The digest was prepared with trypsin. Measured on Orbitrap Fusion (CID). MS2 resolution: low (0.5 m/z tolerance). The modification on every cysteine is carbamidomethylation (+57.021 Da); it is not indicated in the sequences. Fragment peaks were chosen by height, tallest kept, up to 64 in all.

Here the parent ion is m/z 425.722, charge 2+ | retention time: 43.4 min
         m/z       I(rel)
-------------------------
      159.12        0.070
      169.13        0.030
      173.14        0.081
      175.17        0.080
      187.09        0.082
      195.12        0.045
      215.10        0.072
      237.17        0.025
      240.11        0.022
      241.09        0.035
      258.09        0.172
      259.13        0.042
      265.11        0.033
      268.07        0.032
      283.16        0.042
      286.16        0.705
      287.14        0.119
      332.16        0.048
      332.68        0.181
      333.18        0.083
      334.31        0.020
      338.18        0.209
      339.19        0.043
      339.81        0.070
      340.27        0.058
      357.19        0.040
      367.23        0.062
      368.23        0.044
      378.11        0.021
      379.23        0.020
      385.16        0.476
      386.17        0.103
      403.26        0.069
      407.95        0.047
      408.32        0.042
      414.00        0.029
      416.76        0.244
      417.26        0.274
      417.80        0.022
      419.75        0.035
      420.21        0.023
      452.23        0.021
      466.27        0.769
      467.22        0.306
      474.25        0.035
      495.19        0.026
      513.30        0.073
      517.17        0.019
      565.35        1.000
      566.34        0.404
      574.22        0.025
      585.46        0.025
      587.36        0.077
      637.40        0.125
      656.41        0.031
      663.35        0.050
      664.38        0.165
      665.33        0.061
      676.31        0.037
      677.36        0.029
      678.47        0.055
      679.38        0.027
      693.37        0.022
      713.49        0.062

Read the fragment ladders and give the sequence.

The precursor ion (m/z 425.722, charge 2+) has a neutral mass of 849.429 Da.

y series, C-terminal end first, starting from the mass of water plus a proton (19.018):
y1 175.17: +156.15 = R
y2 338.18: +163.01 = Y
y3 466.27: +128.09 = K/Q
y4 565.35: +99.08 = V
y5 678.47: +113.12 = L/I
Gap between the last y ion and the whole peptide (MH+): 171.97 = a mass that would fit A + T, or D + G

b ladder (N-terminus first), start = proton (1.007):
b2 173.14: +172.13 = a mass that would fit A + T, or D + G
b3 286.16: +113.02 = L/I
b4 385.16: +99.00 = V
b5 513.30: +128.14 = K/Q
b6 676.31: +163.01 = Y
The last b ion falls 156.12 short of MH+ minus water, which corresponds to R

What the steps support is {172.13}LV(K/Q)YR; they leave the rest open. L stands for leucine or isoleucine, which have the same mass.

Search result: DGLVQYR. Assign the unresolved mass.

- DG: calculated 172.048, observed 172.13
Whole peptide: calculated 849.434 Da, measured 849.429.

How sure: very high, 99%
Fragment assignments:
175.17,y1+
338.18,y2+
466.27,y3+
565.35,y4+
678.47,y5+
173.14,b2+
286.16,b3+
385.16,b4+
513.30,b5+
676.31,b6+
268.07,b3-H2O+
367.23,b4-H2O+
495.19,b5-H2O+
258.09,a3+
416.76,precursor-H2O++
386.17,b4+ 13C
467.22,y3+ 13C
566.34,y4+ 13C
679.38,y5+ 13C